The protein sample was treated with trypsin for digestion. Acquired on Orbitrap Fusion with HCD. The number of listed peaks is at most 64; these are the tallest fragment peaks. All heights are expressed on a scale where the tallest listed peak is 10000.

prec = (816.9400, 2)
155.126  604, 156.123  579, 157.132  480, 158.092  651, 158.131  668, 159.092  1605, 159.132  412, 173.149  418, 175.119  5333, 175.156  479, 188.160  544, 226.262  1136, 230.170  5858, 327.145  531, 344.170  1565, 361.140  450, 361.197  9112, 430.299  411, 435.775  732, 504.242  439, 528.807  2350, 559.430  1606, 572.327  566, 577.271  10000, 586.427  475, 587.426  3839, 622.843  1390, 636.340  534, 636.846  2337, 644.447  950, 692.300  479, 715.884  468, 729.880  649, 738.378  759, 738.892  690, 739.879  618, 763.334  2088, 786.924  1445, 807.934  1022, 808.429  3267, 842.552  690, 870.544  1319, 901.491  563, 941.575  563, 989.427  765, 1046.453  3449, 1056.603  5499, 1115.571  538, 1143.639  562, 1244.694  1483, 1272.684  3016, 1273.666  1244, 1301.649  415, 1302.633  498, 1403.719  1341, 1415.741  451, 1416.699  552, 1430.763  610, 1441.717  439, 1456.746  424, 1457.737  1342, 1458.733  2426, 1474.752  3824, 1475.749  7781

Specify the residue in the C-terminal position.
R, arginine.

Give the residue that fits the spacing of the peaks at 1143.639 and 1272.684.
The observed gap, 129.045, agrees with the residue mass of glutamate (E), 129.043.

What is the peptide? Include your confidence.
[TMT6plex]-K[TMT6plex]GPEADSEWR (confidence 99%)

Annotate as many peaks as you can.
y_1-NH3+ (158.092), imm W (159.092), y_1+ (175.119), whole tag (230.170), y_2-NH3+ (344.170), y_2+ (361.197), b_6++ (528.807), a_1+ (559.430), b_7++ (572.327), y_4+ (577.271), b_1+ (587.426), b_8++ (636.846), b_2+ (644.447), y_5+ (692.300), b_9++ (729.880), y_6+ (763.334), parent-H2O++ (807.934), parent-NH3++ (808.429), a_4+ (842.552), b_4+ (870.544), b_5+ (941.575), y_8+ (989.427), y_9+ (1046.453), b_6+ (1056.603), b_7+ (1143.639), b_8+ (1272.684), b_9-NH3+ (1441.717)

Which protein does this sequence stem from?
Eukaryotic translation initiation factor 3 subunit A (EIF3A, Q14152), residues 901 to 910.

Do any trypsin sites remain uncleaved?
1, after K1.

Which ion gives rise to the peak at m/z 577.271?
m/z 577.271 is identified as y_4+, representing the last 4 residues (SEWR), charge 1+.

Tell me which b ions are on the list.
b1, b2, b4, b5, b6, b7, b8 and b9.